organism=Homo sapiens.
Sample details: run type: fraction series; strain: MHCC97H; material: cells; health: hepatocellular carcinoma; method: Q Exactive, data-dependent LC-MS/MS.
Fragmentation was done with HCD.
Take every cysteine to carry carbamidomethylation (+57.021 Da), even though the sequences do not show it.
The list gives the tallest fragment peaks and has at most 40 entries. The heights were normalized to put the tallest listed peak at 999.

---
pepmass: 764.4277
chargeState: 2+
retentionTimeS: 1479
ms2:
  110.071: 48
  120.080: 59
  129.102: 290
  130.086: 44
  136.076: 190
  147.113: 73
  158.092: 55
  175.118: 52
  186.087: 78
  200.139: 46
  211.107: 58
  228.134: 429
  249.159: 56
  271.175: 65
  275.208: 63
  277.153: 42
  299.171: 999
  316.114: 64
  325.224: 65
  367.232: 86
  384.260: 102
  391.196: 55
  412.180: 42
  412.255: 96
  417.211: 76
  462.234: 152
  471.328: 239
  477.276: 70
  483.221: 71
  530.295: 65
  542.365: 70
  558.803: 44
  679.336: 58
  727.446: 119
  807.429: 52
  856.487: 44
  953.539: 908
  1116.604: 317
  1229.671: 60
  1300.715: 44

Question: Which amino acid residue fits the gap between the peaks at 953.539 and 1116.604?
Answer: The spacing of 163.065 matches tyrosine (Y), whose residue mass is 163.063.

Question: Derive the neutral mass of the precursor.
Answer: (m/z − 1.00728) × 2 = 1526.841 Da.

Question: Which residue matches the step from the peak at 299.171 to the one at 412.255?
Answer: The spacing comes out at 113.084. That corresponds to leucine or isoleucine (L/I), residue mass 113.084.

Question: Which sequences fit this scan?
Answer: INALYPEGQAPVKK
Assignment confidence: 0.99
Competing matches: nothing close

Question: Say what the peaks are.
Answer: {"b3": 299.171, "y9": 953.539, "b2": 228.134, "y10": 1116.604, "y1-H2O": 129.102, "y4": 471.328, "immonium Y": 136.076, "internal NALY": 462.234, "y7": 727.446, "a4": 384.260, "b4": 412.255, "internal NA": 186.087, "y1": 147.113, "internal PEGQA": 483.221, "y5": 542.365, "y9++": 477.276, "a3": 271.175, "internal PVK": 325.224, "y2": 275.208, "b2-NH3": 211.107, "internal LY-CO": 249.159, "internal NA-CO": 158.092, "a2": 200.139, "y12": 1300.715, "y10++": 558.803, "y1-NH3": 130.086, "y8": 856.487, "internal LY": 277.153, "internal PEGQ": 412.180}

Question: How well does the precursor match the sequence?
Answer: The theoretical value, m/z 764.4301, yields a relative error of -3.2 ppm.

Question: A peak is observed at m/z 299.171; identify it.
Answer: At m/z 299.171 the ion is b3, which denotes the first 3 residues (INA), charge 1+.

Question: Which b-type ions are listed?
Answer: b2, b3 and b4.